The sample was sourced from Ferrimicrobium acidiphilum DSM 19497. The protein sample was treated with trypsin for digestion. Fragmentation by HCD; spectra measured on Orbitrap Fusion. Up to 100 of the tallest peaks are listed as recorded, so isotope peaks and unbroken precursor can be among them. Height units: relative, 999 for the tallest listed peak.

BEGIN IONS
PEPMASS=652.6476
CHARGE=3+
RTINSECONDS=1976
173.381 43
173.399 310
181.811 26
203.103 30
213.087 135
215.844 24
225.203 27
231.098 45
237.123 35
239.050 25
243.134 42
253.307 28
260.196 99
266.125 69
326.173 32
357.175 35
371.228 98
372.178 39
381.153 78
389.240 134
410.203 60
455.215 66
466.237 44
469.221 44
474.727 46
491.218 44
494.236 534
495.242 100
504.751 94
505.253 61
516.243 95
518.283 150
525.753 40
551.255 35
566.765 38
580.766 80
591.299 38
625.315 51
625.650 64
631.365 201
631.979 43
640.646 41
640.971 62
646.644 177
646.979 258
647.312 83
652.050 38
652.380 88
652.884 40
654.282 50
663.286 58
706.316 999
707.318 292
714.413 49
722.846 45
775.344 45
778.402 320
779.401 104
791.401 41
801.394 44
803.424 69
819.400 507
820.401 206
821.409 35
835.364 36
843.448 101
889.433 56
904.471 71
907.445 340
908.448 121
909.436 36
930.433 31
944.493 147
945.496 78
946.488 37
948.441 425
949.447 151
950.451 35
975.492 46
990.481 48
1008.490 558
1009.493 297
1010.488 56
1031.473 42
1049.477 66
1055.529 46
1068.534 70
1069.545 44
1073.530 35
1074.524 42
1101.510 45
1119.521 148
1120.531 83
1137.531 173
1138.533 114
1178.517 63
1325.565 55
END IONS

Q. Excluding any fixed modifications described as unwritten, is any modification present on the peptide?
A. Yes, the following: deamidation on N6 and oxidation on M11.

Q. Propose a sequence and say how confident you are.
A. HQDLPN[Deamidated]LETEM[Oxidation]LEEIK
Estimated confidence: secure, 98%
Not ruled out: n/a

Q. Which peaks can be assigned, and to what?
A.
b6	706.32
y8	1008.49
b4	494.24
b7	819.40
b8	948.44
y7	907.45
y6	778.40
y8 13C	1009.49
b6 13C	707.32
p-17^3+	646.98
b7 13C	820.40
y5	631.37
p-18^3+	646.64
y9	1137.53
b8 13C	949.45
y4	518.28
y9-18	1119.52
y8-64	944.49
internal-PN[Deamidated]	213.09
y3	389.24
y7 13C	908.45
y9 13C	1138.53
y6 13C	779.40
y7-64	843.45
b4 13C	495.24
y2	260.20
y3-18	371.23
b9-18^2+	516.24
y8^2+	504.75
y9-18 13C	1120.53
p-17^3+ 13C	647.31
b10-18^2+	580.77
b3	381.15
y8-64 13C	945.50
b2	266.13
b9	1049.48
internal-PN[Deamidated]LE	455.22
b10	1178.52
y8^2+ 13C	505.25
b7^2+	410.20
b11^2+	663.29
y7-18	889.43
y8 13C2	1010.49
b11	1325.57
b11-18^2+	654.28
y8-18	990.48
b8^2+	474.73
b13-18^2+	775.34
internal-ET	231.10
y12-18^2+	722.85
internal-TEM[Oxidation]L	491.22
b7-18	801.39
b9-18	1031.47
internal-LE	243.13
y9-64 13C	1074.52
a7	791.40
internal-LEE	372.18
b8 13C2	950.45
y9-64	1073.53
b7 13C2	821.41
internal-QDL	357.18
internal-DLP	326.17
b8-18	930.43
internal-ET-28	203.10

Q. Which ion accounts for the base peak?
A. m/z 706.316 corresponds to b6, i.e. the first 6 residues (HQDLPN), charge 1+.

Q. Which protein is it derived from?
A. DNA-directed RNA polymerase subunit beta' (rpoC, A0A0D8FX28), residues 152 to 167.